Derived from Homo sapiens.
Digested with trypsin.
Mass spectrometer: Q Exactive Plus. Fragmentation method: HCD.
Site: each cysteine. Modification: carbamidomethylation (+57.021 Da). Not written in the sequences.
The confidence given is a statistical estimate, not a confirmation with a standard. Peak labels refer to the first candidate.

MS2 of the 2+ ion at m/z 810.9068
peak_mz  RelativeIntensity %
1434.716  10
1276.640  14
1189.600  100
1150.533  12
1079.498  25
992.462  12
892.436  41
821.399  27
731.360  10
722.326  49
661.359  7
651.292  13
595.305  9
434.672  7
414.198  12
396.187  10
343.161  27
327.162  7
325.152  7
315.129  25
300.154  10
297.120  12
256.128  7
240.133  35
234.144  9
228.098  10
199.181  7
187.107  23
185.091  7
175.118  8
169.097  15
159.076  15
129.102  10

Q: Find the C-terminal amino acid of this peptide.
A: Lysine, symbol K.

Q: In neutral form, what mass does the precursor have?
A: Take the m/z, subtract 1.00728, multiply what remains by 2, and you get 1619.799 Da.

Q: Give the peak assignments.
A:
  234.144 y_2
  651.292 y_6
  722.326 y_7
  821.399 y_8
  892.436 y_9
  1189.600 y_12
  595.305 y_12^2+
  1276.640 y_13
  1434.716 y_15
  187.107 b_2
  129.102 y_1-18
  169.097 b_2-18
  240.133 b_3-18
  327.162 b_4-18
  414.198 b_5-18
  159.076 SA internal
  185.091 SP internal
  343.161 ASSP internal

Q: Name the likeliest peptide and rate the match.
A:
1. VSASSPSLAVASQSDSK (99%)

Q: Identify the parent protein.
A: Glucocorticoid receptor (NR3C1, P04150), residues 41 to 57.